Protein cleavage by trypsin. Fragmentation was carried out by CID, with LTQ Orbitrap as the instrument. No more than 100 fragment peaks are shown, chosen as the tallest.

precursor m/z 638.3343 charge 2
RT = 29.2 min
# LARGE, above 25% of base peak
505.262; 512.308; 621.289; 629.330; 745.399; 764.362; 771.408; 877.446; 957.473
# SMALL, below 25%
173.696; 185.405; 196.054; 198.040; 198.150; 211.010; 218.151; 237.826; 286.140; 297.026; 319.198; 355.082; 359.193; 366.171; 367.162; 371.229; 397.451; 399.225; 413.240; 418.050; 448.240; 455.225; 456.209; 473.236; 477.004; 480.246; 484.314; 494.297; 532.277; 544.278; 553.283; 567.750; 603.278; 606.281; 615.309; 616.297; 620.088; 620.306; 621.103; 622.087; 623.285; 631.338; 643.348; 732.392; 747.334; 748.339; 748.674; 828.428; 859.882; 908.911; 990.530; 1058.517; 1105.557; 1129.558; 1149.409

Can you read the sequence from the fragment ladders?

Precursor neutral mass is 1274.654 Da (m/z 638.3343, charge state 2+).

y series from the C-terminal end, starting value H2O + H+ (19.018):
y2 218.151: +199.133 = a gap that fits A + K (order open)
y3 319.198: +101.047 = T
y4 448.240: +129.042 = E
y5 505.262: +57.022 = G
y7 764.362: +259.100 = a gap that fits C(+57.02) + V, or M + Q (order open)
y8 877.446: +113.084 = L/I
y9 990.530: +113.084 = L/I
y10 1105.557: +115.027 = D
Between the last y ion and the whole peptide (MH+): 170.10 = a gap that fits A + V, or G + L/I (order open)

Reading the b ions from the N-terminus, with a proton (1.007) as the start:
b? 286.140: +285.133 = a gap that fits E + R, or V + W (order open)
b? 399.225: +113.085 = L/I
b? 512.308: +113.083 = L/I
b? 643.348: +131.040 = M
b? 771.408: +128.060 = Q
b? 828.428: +57.020 = G
b? 957.473: +129.045 = E
b? 1058.517: +101.044 = T
b? 1129.558: +71.041 = A
Gap from the last b ion to MH+ - H2O: 128.09 = K

From these steps alone: [170.10 Da]DLLMQGETAK. L = Leu or Ile.

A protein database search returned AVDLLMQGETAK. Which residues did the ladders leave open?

170.10: AV, 170.106 by calculation
Total: 1274.654 Da calculated, 1274.654 Da from the precursor.

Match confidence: 99%
Assignments:
218.151 y2+
286.140 b3+
319.198 y3+
371.229 a4+
399.225 b4+
448.240 y4+
484.314 a5+
494.297 b5-H2O+
505.262 y5+
512.308 b5+
544.278 y10-H2O++
553.283 y10++
615.309 y6-H2O+
616.297 y6-NH3+
629.330 precursor-H2O++
643.348 b6+
747.334 y7-NH3+
764.362 y7+
771.408 b7+
828.428 b8+
877.446 y8+
957.473 b9+
990.530 y9+
1058.517 b10+
1105.557 y10+
1129.558 b11+